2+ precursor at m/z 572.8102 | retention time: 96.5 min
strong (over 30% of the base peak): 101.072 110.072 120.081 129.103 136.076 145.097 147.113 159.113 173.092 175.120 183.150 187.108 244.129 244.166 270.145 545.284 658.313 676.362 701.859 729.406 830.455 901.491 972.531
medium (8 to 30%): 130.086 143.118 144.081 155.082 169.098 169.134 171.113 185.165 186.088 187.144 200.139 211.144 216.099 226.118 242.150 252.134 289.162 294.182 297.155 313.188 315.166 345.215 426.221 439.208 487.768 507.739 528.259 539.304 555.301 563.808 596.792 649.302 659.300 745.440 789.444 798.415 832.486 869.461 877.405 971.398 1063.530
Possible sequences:
  TAAATALPSWR | confident, 99%
Formula: C51H81N15O15 | Intensity explained: 35% | Backbone bonds with an ion: 6 of 10 | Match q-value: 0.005 | From protein: Terpene cyclase/mutase family member (LSS, A0A8V0YMK4) | Taxon: Gallus gallus
Explained peaks:
a2	145.097
b2-H2O	155.082
b2	173.092
y1	175.120
b3-H2O	226.118
b3	244.129
b4-H2O	297.155
b4	315.166
y4-NH3	528.259
y4	545.284
precursor-H2O++	563.808
y6	729.406
y7	830.455
y8	901.491
y9	972.531

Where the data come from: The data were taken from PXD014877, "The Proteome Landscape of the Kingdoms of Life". A survey of the proteomes of about 100 taxonomically diverse organisms from all kingdoms of life (bacteria, archaea, protists, fungi, plants, animals), measured with one standardized workflow using a microstructured chromatography column. Eukaryotic digests were split into 8 high-pH reversed-phase fractions, while prokaryotes were measured as single runs. The data are used to compare proteome composition across species and to train peptide property prediction. Sample conditions: organism: Gallus gallus; fraction: high-pH fraction 7. Proteolysis was carried out with trypsin. MS2 spectra: HCD, acquired on Q Exactive.